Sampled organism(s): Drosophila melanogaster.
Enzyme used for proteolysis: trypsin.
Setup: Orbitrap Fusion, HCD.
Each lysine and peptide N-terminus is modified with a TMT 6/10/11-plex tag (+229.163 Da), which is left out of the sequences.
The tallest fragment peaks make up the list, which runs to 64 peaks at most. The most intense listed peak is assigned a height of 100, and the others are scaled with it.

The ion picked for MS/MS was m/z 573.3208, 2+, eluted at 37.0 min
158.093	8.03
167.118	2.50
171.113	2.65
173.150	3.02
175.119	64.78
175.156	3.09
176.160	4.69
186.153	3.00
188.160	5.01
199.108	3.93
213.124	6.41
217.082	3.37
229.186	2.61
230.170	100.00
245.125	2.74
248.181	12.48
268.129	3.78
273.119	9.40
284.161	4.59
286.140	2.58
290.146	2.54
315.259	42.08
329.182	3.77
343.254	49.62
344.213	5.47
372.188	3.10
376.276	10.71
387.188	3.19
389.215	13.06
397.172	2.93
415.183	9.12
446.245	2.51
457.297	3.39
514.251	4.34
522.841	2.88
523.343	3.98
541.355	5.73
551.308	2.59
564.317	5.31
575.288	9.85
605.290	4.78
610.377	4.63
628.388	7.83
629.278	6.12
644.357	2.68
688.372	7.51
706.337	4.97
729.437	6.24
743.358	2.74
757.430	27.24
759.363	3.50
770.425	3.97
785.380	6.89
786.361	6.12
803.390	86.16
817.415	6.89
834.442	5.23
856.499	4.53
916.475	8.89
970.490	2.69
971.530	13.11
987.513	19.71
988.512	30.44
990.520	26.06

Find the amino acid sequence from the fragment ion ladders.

The precursor at m/z 573.3208 with charge 2+ has a neutral mass of 1144.627 Da.

y ions: C-terminus first, starting mass water plus a proton (19.018):
y1 175.119: +156.101 = R
y2 290.146: +115.027 = D
y3 389.215: +99.069 = V
y5 605.290: +216.075 = maybe C + L/I, or D + T, or E + S; order not shown
y6 706.337: +101.047 = T
y7 803.390: +97.053 = P
Subtract the last y ion from the whole peptide (MH+): 342.24 = L/I with the terminal +229.16

Reading the b ions from the N-terminus, with a proton (1.007) as the start:
b1 343.254: +342.247 = L/I with the terminal +229.16
b3 541.355: +198.101 = maybe P + T; order not shown
b4 628.388: +87.033 = S
b5 757.430: +129.042 = E
b6 856.499: +99.069 = V
b7 971.530: +115.031 = D
Interval from the last b ion to the full peptide (MH+ less H2O): 156.09 = R

The matched peptide reads LPTSEVDR and has a calculated mass of 1144.629 Da. The mass differences alone cannot distinguish L from I.

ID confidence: confident, 99%
Peak identities: {"y1": 175.12, "y2": 290.15, "y3": 389.22, "y5": 605.29, "y6": 706.34, "y7": 803.39, "b1": 343.25, "b3": 541.36, "b4": 628.39, "b5": 757.43, "b6": 856.50, "b7": 971.53, "y1-NH3": 158.09, "y2-NH3": 273.12, "y3-NH3": 372.19, "y7-H2O": 785.38, "y7-NH3": 786.36, "b3-H2O": 523.34, "b4-H2O": 610.38, "a1": 315.26, "a5": 729.44, "prec-H2O++": 564.32, "internal PT-CO": 171.11, "internal PT": 199.11, "internal SE": 217.08, "internal PTS-H2O": 268.13, "internal PTS": 286.14, "internal PTSE": 415.18, "internal PTSEV": 514.25, "internal PTSEVD": 629.28, "intact tag": 230.17}